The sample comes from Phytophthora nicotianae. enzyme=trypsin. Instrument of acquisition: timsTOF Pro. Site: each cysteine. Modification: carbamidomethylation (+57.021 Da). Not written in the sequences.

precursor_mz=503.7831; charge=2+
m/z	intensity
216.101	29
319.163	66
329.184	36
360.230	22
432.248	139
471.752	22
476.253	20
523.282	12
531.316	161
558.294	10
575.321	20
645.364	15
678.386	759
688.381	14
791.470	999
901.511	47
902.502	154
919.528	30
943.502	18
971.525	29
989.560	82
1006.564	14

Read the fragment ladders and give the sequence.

The precursor ion (m/z 503.7831, charge 2+) has a neutral mass of 1005.552 Da.

y ions read from the C-terminal end; the starting point is water plus a proton (19.018):
y ion 319.163: +300.145 = a gap, left open
y ion 432.248: +113.085 = L/I
y ion 531.316: +99.068 = V
y ion 678.386: +147.070 = F
y ion 791.470: +113.084 = L/I
y ion 919.528: +128.058 = Q
The whole peptide (MH+) lies 87.03 above the last y ion, matching S

Beginning at a proton (1.007), read the b ions from the N-terminus:
b2 216.101: +215.094 = tentatively N + T, or Q + S, order unknown
b3 329.184: +113.083 = L/I
b4 476.253: +147.069 = F
b5 575.321: +99.068 = V

These singly charged ions give only part of the sequence: SQLFVL[300.145 Da]. Any L could be I.

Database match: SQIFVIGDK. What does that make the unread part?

GDK weighs 300.143, for the gap of 300.145.
Peptide mass: 1005.549 Da (calculated).

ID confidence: 99%
Identified fragments:
791.470: y7
678.386: y6
531.316: y5
902.502: y8-NH3
432.248: y4
319.163: y3
901.511: y8-H2O
329.184: b3
919.528: y8
216.101: b2
360.230: IFV internal
575.321: b5
476.253: b4
1006.564: p
558.294: b5-NH3